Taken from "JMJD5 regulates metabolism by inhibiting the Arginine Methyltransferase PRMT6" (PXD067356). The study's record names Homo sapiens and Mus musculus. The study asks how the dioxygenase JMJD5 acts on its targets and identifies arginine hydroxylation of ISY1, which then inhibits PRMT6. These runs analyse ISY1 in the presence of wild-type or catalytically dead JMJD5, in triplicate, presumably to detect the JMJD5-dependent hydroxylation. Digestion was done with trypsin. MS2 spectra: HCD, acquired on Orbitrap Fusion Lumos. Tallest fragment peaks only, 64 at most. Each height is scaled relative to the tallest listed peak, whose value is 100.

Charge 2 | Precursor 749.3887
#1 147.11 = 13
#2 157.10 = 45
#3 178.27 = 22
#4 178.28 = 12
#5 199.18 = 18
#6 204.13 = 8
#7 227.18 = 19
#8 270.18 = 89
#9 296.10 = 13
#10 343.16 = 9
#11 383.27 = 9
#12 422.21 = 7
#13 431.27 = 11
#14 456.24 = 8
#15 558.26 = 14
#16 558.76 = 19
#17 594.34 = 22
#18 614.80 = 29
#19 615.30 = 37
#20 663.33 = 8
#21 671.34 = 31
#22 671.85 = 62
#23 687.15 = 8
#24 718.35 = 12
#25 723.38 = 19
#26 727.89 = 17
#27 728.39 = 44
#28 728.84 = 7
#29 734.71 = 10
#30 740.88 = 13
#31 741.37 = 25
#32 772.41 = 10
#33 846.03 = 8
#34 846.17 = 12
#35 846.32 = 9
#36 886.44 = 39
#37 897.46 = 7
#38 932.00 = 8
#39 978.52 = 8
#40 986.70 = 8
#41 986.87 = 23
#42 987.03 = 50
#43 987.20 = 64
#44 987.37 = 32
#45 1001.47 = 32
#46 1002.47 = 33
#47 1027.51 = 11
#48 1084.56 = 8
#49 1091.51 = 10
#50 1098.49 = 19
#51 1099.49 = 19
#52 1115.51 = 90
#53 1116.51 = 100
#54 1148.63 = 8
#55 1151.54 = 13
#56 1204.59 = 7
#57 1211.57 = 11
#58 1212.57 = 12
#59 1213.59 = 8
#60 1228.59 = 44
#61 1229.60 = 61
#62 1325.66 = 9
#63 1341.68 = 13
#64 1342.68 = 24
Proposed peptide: (+43.01)-ILLNDYEYRQK (0.80)
Peak annotations:
147.11,y1
431.27,y3
594.34,y4
723.38,y5
886.44,y6
1001.47,y7
1115.51,y8
558.26,y8^2
1228.59,y9
614.80,y9^2
1341.68,y10
671.34,y10^2
157.10,b1
270.18,b2
383.27,b3
1098.49,y8-NH3
1211.57,y9-NH3
740.88,precursor-NH3^2
343.16,internal LND
456.24,internal LLND
558.76,y8^2 iso1
615.30,y9^2 iso1
1002.47,y7 iso1
1099.49,y8-NH3 iso1
1116.51,y8 iso1
1212.57,y9-NH3 iso1
1229.60,y9 iso1